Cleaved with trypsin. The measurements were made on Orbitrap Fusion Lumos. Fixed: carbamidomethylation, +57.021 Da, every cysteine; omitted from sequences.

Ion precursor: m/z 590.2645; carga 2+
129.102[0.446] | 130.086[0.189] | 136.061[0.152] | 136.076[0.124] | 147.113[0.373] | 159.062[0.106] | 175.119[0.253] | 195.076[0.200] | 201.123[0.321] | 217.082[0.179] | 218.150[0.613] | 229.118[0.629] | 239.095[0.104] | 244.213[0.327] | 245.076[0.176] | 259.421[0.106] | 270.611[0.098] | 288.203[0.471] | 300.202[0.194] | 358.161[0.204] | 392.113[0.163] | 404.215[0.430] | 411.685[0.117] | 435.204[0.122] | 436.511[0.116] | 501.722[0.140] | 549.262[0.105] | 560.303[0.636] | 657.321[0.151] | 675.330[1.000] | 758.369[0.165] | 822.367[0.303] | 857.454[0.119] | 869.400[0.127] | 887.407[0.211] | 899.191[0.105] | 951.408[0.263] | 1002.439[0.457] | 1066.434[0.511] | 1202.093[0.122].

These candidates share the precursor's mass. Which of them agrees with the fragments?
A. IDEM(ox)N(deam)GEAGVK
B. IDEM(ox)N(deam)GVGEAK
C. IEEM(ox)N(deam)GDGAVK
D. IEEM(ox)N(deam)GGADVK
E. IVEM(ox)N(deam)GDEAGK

Choose B, IDEM(ox)N(deam)GVGEAK.

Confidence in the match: 0.99
Annotation: y1 at 147.11, y2 at 218.15, y4 at 404.22, y6 at 560.30, y7 at 675.33, y8 at 822.37, y8 2+ at 411.69, y9 at 951.41, y10 at 1066.43, b2 at 229.12, b3 at 358.16, y1-H2O at 129.10, y1-NH3 at 130.09, y7-H2O at 657.32, y8-CH4SO at 758.37, y9-CH4SO at 887.41, y10-CH4SO at 1002.44, a2 at 201.12, internal DE-CO at 217.08, internal DE at 245.08, internal DEM(ox) at 392.11